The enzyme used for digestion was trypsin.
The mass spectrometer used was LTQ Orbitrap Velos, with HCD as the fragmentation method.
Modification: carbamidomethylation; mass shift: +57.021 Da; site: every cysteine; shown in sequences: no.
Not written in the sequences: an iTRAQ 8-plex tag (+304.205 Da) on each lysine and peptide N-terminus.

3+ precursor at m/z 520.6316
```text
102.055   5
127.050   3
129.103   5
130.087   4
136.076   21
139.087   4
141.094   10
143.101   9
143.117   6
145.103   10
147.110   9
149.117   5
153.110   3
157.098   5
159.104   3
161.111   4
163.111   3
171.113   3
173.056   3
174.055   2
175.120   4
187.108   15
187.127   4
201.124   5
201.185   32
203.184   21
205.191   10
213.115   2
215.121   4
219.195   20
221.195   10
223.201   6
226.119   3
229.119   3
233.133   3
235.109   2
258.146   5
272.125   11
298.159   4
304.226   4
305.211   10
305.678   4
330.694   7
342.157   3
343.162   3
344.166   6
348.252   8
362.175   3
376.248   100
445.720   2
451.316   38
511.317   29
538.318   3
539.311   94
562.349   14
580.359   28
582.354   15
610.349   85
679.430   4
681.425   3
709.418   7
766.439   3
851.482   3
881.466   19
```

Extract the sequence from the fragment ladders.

For the precursor at m/z 520.6316 in charge state 3+, the neutral mass is 1558.873 Da.

y ladder from the C-terminus, baseline water + proton = 19.018:
y1 451.316: +432.298 = K(+304.21)
y2 580.359: +129.043 = E
y3 679.430: +99.071 = V
y5 851.482: +172.052 = a mass that would fit D + G
Last y ion to whole peptide (MH+): 708.40 = residues not identified by this step

For the b series, read from the N-terminus and start from a proton (1.007):
b1 376.248: +375.241 = A with the terminal +304.21
b2 539.311: +163.063 = Y
b3 610.349: +71.038 = A
b4 709.418: +99.069 = V
b5 766.439: +57.021 = G
b6 881.466: +115.027 = D
MH+ - H2O - last b ion: 660.40 = residues not identified by this step

The peptide in the match is AYAVGDVEK, at 1558.882 Da by calculation.

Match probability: 99%
Labelled peaks:
| m/z | ion |
|---|---|
| 376.25 | b1+ |
| 539.31 | b2+ |
| 610.35 | b3+ |
| 451.32 | y1+ |
| 511.32 | a2+ |
| 580.36 | y2+ |
| 136.08 | immonium Y |
| 881.47 | b6+ |
| 582.35 | a3+ |
| 562.35 | y2-H2O+ |
| 272.13 | internal-VGD |
| 305.21 | cleaved tag |
| 348.25 | a1+ |
| 709.42 | b4+ |
| 143.12 | internal-AV-CO |
| 129.10 | internal-VG-CO |
| 157.10 | internal-VG |
| 102.06 | immonium E |
| 201.12 | internal-VE-CO |
| 679.43 | y3+ |
| 171.11 | internal-AV |
| 229.12 | internal-VE |
| 766.44 | b5+ |
| 851.48 | y5+ |
| 173.06 | internal-GD |
| 343.16 | internal-AVGD |
| 681.43 | a4+ |
| 235.11 | internal-YA |